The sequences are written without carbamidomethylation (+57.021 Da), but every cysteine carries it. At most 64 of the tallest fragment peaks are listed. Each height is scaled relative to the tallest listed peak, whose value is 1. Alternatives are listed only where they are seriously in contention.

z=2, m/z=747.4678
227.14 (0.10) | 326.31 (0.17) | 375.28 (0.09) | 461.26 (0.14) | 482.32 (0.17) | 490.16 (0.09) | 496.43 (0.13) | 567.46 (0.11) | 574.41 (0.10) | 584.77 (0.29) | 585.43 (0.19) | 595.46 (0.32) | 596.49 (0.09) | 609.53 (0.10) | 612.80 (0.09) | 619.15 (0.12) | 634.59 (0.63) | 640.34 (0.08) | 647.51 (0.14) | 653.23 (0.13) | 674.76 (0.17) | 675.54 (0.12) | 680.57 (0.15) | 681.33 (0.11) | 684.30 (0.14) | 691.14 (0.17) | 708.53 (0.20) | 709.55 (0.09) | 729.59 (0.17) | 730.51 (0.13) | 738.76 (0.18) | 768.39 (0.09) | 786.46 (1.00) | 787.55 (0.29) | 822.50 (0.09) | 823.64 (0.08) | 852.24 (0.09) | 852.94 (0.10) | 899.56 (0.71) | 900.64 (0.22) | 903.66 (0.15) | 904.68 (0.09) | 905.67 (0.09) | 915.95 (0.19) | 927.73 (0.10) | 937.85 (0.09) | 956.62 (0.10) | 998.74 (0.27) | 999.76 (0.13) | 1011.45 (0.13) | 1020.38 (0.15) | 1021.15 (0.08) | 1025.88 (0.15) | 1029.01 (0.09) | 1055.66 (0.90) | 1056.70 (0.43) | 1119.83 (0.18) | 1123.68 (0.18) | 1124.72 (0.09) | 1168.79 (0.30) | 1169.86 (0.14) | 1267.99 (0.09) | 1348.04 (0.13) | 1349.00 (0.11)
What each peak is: [(375.28, "y3"), (490.16, "y4"), (786.46, "y7"), (899.56, "y8"), (998.74, "y9"), (1055.66, "y10"), (1168.79, "y11"), (634.59, "y12++"), (691.14, "y13++"), (227.14, "b2"), (326.31, "b3"), (496.43, "b5"), (595.46, "b6"), (708.53, "b7"), (1119.83, "b11"), (567.46, "a6"), (680.57, "a7"), (738.76, "prec-H2O++"), (596.49, "b6 isotope"), (709.55, "b7 isotope"), (900.64, "y8 isotope"), (999.76, "y9 isotope"), (1056.70, "y10 isotope"), (1169.86, "y11 isotope")]
Sequences that fit: {"ILVLGVLPAKDIDK": "99%"}
Modifications: none
Calculated monoisotopic mass: 1492.9229 Da
Matched intensity: 57%
Backbone bonds with an ion: 9 of 13
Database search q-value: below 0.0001
Protein: Alanine racemase (alr, A6QIR5)
Position in protein: 82-95
Organism: Staphylococcus aureus
Neutral mass: 1492.921 Da

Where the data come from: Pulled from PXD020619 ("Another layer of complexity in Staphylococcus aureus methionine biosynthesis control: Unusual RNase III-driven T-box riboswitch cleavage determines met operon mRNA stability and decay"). The sample originates from Staphylococcus aureus subsp. aureus str. Newman. Proteins were subjected to digestion with trypsin. Method used for fragmentation: CID. Fragments were measured at unit resolution, so match them within 0.5 m/z.